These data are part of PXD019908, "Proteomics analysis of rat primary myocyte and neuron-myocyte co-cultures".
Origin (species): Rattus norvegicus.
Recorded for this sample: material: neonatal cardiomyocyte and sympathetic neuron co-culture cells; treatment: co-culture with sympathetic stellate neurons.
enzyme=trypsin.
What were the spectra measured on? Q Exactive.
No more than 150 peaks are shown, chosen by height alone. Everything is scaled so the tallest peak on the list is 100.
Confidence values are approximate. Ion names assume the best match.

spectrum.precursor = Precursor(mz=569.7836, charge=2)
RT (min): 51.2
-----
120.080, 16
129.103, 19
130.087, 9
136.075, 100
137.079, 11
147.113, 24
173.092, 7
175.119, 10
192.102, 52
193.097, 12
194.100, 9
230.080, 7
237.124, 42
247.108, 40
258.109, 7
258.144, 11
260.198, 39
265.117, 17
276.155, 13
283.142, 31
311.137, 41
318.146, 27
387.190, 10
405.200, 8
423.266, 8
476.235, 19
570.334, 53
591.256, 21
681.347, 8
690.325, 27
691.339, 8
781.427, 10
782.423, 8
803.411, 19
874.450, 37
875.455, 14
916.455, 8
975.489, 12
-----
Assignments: 147.113 -> y1 | 276.155 -> y2 | 405.200 -> y3 | 476.235 -> y4 | 591.256 -> y5 | 690.325 -> y6 | 803.411 -> y7 | 874.450 -> y8 | 975.489 -> y9 | 265.117 -> b2 | 129.103 -> y1-H2O | 130.087 -> y1-NH3 | 258.144 -> y2-H2O | 387.190 -> y3-H2O | 247.108 -> b2-H2O | 318.146 -> b3-H2O | 237.124 -> a2 | 173.092 -> int. TA | 136.075 -> Y immonium | 137.079 -> Y immonium isotope | 875.455 -> y8 isotope
Best candidate: YTALVDAEEK (very high, 99%)
Calculated monoisotopic mass: 1137.5554 Da; Share of listed intensity explained: 60%; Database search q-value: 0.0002; Observed mass: 1137.553 Da